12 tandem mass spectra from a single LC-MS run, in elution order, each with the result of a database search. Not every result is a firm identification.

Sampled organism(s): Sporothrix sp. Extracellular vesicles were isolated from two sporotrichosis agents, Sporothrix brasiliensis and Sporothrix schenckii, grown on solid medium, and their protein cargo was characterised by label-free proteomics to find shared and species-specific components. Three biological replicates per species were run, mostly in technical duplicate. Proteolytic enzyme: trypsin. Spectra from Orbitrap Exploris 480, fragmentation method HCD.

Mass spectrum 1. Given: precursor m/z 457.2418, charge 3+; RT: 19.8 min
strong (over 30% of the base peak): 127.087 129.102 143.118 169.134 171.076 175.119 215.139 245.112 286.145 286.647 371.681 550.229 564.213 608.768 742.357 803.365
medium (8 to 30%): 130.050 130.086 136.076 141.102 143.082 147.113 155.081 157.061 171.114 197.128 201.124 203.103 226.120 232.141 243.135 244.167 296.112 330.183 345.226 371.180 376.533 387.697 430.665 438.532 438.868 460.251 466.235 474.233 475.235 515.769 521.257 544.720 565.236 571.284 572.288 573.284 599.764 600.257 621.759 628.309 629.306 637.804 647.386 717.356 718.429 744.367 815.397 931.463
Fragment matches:
175.119,y1+ +R
345.226,y3+ +AV
460.251,y4+ +D
803.365,y7+ +NND
931.463,y8+ +K
466.235,y8++
515.769,y9++ +V
376.533,y10+++ +P
243.135,b2+ +LE
215.139,a2+
Peptide: LEPVKNNDDAVR
Confidence: 0.99
Next best: none found
Modified residues: none
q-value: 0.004
Neutral mass: 1368.704 Da

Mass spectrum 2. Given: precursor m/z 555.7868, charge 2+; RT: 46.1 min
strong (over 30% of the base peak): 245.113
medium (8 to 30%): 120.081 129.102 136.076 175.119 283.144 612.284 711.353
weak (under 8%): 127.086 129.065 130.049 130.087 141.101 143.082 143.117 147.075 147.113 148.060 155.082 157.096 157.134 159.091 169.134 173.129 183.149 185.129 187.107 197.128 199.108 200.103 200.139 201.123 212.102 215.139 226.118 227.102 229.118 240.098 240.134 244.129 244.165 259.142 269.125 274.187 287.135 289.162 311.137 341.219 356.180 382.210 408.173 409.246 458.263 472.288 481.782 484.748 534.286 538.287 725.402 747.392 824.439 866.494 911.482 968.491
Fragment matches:
175.119,y1+ +R
289.162,y2+ +N
612.284,y5+ +GHE
711.353,y6+ +V
356.180,y6++
824.439,y7+ +L
968.491,y9+ +GS
484.748,y9++
143.082,b1+ +(+43.01)-V
200.103,b2+ +G
287.135,b3+ +S
269.125,b3-H2O+
382.210,b4-H2O+
259.142,a3+
Peptide: (+43.01)-VGSLVGHENR
Confidence: 0.85
Next best: another sequence or form - 0.15
Modified residues: carbamylation on the N-terminus
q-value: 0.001
Neutral mass: 1109.559 Da

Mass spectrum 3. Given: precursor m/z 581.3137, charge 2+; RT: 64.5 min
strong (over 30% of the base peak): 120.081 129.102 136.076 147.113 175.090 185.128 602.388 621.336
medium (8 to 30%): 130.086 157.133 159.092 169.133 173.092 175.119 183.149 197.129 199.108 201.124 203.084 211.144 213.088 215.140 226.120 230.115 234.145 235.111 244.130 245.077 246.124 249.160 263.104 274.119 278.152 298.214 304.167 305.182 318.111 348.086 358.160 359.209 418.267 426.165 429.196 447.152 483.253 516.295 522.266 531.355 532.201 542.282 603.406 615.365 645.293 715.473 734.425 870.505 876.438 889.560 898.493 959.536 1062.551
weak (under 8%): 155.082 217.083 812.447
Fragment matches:
147.113,y1+ +K
234.145,y2+ +S
305.182,y3+ +A
418.267,y4+ +I
531.355,y5+ +I
602.388,y6+ +A
715.473,y7+ +I
959.536,y9+ +DE
1062.551,y10+ +C
203.084,b2+ +VC
318.111,b3+ +D
447.152,b4+ +E
129.102,y1-H2O+
130.086,y1-NH3+
175.090,a2+
298.214,int. IAI
348.086,int. CDE
358.160,int. DEI
429.196,int. DEIA
Peptide: VCDEIAIIASK
Confidence: 0.99
Next best: none found
Modified residues: none
Neutral mass: 1160.613 Da

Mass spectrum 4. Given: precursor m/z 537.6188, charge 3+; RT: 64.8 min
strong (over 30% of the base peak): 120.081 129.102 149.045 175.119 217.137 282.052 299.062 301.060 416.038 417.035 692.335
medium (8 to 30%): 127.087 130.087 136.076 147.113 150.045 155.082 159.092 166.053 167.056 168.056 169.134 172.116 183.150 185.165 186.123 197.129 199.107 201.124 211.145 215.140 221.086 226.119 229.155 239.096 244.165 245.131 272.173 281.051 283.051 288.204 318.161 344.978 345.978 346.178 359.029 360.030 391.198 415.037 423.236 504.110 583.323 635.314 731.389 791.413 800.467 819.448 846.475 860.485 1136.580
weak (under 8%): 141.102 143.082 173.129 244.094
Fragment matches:
175.119,y1+ +R
423.236,y3+ +FT
635.314,y5+ +PD
318.161,y5++
692.335,y6+ +G
791.413,y7+ +V
1136.580,y10+ +PTF
245.131,b2+ +MI
346.178,b3+ +T
819.448,b7+
731.389,y13-NH3++
217.137,a2+
120.081,imm F
Peptide: MITKPTFVGPDFTR as its M+1 isotope
Confidence: 0.99
Next best: none found
Modified residues: none
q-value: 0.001
Neutral mass: 1609.835 Da (M+1 peak)

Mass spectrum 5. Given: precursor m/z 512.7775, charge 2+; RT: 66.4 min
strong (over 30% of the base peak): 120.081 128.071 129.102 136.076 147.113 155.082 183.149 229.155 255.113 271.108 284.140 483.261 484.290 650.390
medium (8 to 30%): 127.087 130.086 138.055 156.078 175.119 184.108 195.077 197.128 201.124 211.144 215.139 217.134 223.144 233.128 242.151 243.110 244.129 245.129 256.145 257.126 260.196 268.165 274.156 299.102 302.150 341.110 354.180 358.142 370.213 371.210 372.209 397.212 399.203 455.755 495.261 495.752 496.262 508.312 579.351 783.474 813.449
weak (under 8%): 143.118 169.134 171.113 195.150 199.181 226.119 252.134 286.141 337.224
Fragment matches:
147.113,y1+ +K
260.196,y2+ +I
508.312,y4+ +TF
579.351,y5+ +A
650.390,y6+ +A
813.449,y7+ +Y
455.755,y8++ +P
129.102,y1-H2O+
130.086,y1-NH3+
195.077,b2-NH3+
358.142,b3-NH3+
184.108,a2+
226.119,int. AAT-H2O
244.129,int. AAT
120.081,imm F
136.076,imm Y
Peptide: NPYAATFIK
Confidence: 0.99
Next best: none found
Modified residues: none
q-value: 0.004
Neutral mass: 1023.540 Da

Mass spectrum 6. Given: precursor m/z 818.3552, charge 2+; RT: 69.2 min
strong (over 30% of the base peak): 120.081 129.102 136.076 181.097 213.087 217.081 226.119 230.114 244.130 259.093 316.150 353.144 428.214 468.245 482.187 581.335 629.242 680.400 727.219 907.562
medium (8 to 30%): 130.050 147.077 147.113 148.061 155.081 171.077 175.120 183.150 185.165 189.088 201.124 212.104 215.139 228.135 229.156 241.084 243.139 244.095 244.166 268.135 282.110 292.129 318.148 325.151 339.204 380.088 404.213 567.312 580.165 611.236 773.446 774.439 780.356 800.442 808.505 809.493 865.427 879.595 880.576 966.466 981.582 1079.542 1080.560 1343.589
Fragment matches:
147.113,y1+ +K
404.213,y4+ +DAA
780.356,y7+ +NFD
966.466,y9+ +SV
1343.589,y12+ +DDF
292.129,b2+ +YQ
129.102,y1-H2O+
201.124,y2-NH3+
120.081,imm F
136.076,imm Y
Peptide: YQDDFSVNFDDAAK as its M+1 isotope
Confidence: 0.70
Next best: another sequence or form - 0.30
Neutral mass: 1634.696 Da (M+1 peak)

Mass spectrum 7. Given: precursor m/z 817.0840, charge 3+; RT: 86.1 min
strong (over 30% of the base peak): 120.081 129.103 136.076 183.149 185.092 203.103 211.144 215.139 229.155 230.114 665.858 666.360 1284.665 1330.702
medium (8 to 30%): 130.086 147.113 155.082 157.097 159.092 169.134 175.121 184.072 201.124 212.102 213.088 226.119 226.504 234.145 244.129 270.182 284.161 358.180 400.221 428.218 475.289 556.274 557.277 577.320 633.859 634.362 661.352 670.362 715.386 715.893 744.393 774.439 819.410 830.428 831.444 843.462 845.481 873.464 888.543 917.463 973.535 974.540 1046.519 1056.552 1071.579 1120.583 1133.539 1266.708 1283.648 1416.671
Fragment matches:
175.121,y1+ +R
830.428,y8+
917.463,y9+ +S
1046.519,y10+ +E
1133.539,y11+ +S
1416.671,y13+ +PW
715.386,y7-H2O+
136.076,imm Y
159.092,imm W
Peptide: YLKGEIQSLPWSESPLTGEASR as its M+1 isotope
Confidence: 0.50
Next best: YLKGEIQ(+0.98)SLPWSESPLTGEASR - 0.20; another sequence or form - 0.30
Deamidation and a 13C precursor both add about 1 Da.
Neutral mass: 2448.230 Da (M+1 peak)

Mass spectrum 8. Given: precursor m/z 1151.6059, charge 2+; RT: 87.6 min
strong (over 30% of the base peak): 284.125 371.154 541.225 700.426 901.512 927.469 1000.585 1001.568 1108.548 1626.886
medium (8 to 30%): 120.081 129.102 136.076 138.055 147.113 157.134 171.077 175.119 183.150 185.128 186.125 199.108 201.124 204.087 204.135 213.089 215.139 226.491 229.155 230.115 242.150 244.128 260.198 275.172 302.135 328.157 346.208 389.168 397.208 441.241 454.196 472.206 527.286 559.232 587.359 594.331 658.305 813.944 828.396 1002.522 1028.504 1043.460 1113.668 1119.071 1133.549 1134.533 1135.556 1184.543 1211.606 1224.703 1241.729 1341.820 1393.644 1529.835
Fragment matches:
147.113,y1+ +K
204.135,y2+ +G
275.172,y3+ +A
346.208,y4+ +A
587.359,y6+ +LQ
901.512,y10+
1000.585,y11+ +V
1113.668,y12+ +I
1241.729,y13+ +Q
185.128,b2+ +LA
129.102,y1-H2O+
186.125,y2-H2O+
1224.703,y13-NH3+
1043.460,b11-NH3+
157.134,a2+
Peptide: LAESASDN(+0.98)ATVQIVGGTVLQAAGK as its M+1 isotope
Confidence: 0.90
Next best: none found
Modified residues: deamidation on N8
Neutral mass: 2301.197 Da (M+1 peak)

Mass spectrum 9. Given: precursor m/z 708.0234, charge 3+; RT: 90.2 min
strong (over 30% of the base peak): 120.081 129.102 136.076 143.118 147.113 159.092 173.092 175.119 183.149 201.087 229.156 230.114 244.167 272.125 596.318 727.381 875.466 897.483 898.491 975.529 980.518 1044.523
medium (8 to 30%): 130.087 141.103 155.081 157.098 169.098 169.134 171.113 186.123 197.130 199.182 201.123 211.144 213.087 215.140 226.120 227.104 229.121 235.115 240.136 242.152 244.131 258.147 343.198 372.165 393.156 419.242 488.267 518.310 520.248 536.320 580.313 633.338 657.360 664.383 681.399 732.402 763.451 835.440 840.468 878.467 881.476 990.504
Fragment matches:
175.119,y1+ +R
536.320,y4+ +TFL
664.383,y5+ +Q
763.451,y6+ +V
878.467,y7+ +D
975.529,y8+ +P
488.267,y8++
171.113,b2+ +AV
258.147,b3+ +S
518.310,y4-H2O+
240.136,b3-H2O+
143.118,a2+
226.120,int. VSG-H2O
244.131,int. VSG
120.081,imm F
Peptide: AVSMVSGSAQ(+0.98)LDPDVQTFLR
Confidence: 0.80
Next best: AVSMVSGSAQLDPDVQTFLR as its M+1 isotope - 0.05
Deamidation and a 13C precursor both add about 1 Da.
Neutral mass: 2121.048 Da

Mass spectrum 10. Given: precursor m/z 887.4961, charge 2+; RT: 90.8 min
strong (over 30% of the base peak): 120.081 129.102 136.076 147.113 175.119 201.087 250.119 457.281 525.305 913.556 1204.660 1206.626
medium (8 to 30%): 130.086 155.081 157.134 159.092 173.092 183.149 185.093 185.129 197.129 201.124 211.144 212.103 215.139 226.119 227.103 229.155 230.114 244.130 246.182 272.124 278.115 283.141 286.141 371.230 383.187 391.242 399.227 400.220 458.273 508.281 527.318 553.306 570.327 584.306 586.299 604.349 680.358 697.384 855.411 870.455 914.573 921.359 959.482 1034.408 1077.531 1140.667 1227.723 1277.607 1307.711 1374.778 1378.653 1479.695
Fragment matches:
147.113,y1+ +K
246.182,y2+ +V
508.281,y4+ +FD
1204.660,y11+
1374.778,y13+ +GI
400.220,b3+ +K(+43.01)LD
570.327,b5+ +GI
129.102,y1-H2O+
130.086,y1-NH3+
229.155,y2-NH3+
553.306,b5-NH3+
283.141,int. PAN
286.141,int. LDG
399.227,int. LDGI
584.306,int. PANSTL
120.081,imm F
Peptide: K(+43.01)LDGIPANSTLIFDVK
Confidence: 0.20
Next best: (+43.01)-KLDGIPANSTLIFDVK - 0.10; another sequence or form - 0.70
The site of the modification is ambiguous.
Neutral mass: 1772.978 Da

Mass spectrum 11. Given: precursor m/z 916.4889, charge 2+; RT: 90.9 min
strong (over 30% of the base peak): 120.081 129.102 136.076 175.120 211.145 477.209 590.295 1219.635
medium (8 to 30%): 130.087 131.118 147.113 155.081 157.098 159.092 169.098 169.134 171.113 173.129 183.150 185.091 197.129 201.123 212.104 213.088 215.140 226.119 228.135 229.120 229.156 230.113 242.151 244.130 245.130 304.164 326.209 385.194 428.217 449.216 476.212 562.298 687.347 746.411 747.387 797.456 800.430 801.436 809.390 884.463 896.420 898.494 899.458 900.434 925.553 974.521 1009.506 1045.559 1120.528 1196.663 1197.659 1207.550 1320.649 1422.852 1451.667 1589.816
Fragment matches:
175.120,y1+ +R
304.164,y2+ +E
809.390,y7+
896.420,y8+ +S
1009.506,y9+ +L
1219.635,y11+ +PL
1589.816,y15+
242.151,b2+ +IQ
136.076,imm Y
Peptide: IQAEGLPLLSGYVGEER as its M+1 isotope
Confidence: 0.85
Next best: another sequence or form - 0.15
Modified residues: none
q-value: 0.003
Neutral mass: 1830.963 Da (M+1 peak)

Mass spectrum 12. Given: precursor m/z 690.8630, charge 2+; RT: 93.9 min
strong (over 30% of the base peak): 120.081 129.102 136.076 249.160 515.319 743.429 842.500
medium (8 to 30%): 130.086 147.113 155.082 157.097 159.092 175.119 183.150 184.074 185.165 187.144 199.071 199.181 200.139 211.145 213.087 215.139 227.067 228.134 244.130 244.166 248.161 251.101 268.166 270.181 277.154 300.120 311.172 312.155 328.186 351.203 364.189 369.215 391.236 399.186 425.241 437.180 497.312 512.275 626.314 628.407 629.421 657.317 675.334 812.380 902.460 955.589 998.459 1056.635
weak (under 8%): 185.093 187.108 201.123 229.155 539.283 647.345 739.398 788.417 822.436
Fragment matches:
147.113,y1+ +K
626.314,y5+
812.380,y7+ +DA
998.459,y8+ +W
157.097,b1+ +(+43.01)-L
270.181,b2+ +I
130.086,y1-NH3+
244.130,y2-NH3+
129.102,a1+
136.076,imm Y
159.092,imm W
Peptide: (+43.01)-LIIWDAYTTNK
Confidence: 0.75
Next best: another sequence or form - 0.25
Neutral mass: 1379.711 Da